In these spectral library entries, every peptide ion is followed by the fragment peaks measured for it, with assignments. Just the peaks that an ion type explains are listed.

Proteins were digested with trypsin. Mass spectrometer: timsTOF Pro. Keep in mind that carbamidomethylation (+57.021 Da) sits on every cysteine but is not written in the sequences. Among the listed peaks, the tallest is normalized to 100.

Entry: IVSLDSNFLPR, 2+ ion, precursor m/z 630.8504
282.179[3] = b3-H2O
300.189[2] = b3
316.150[2] = internal-SLD
349.147[3] = internal-SNF
385.257[2] = y3
532.326[3] = y4
646.365[7] = y5
716.372[2] = y6-NH3
733.395[30] = y6
831.414[2] = y7-NH3
848.425[44] = y7
943.517[2] = y8-H2O
961.509[19] = y8
1030.526[8] = y9-H2O
1048.536[100] = y9
1147.608[12] = y10
P(correct): 0.99